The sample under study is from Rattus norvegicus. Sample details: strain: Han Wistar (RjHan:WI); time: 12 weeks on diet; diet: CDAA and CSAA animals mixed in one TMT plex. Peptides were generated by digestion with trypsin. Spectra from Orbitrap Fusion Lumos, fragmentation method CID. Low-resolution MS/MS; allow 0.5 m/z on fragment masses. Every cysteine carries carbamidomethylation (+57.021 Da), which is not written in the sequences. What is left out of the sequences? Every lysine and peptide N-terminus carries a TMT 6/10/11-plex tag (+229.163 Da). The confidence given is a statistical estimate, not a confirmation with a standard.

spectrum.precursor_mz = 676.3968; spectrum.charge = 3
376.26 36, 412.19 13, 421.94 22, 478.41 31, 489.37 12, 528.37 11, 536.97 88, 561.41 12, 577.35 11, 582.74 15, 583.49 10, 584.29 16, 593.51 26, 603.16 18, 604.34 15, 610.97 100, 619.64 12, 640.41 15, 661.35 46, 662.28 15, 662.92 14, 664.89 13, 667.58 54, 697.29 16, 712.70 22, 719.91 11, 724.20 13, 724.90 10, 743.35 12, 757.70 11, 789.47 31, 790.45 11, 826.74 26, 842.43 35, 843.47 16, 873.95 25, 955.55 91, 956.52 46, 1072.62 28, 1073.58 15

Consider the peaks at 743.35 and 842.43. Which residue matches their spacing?
Measured gap 99.08 versus residue mass 99.07: a match to valine (V).

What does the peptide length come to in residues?
Its length is 15 residues.

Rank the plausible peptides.
VEGEVVLPSVQGDLK
Chance of being right: 0.99

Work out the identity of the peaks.
376.26 [y1] | 478.41 [b7++] | 489.37 [y2] | 536.97 [y8++] | 561.41 [b9-H2O++] | 584.29 [y9-H2O++] | 593.51 [y9++] | 604.34 [y3] | 610.97 [b10-H2O++] | 661.35 [y4] | 662.28 [y4 isotope] | 712.70 [b12++] | 743.35 [b5] | 789.47 [y5] | 790.45 [y5 isotope] | 826.74 [b14++] | 842.43 [b6] | 843.47 [b6 isotope] | 955.55 [b7] | 956.52 [b7 isotope] | 1072.62 [y8] | 1073.58 [y8 isotope]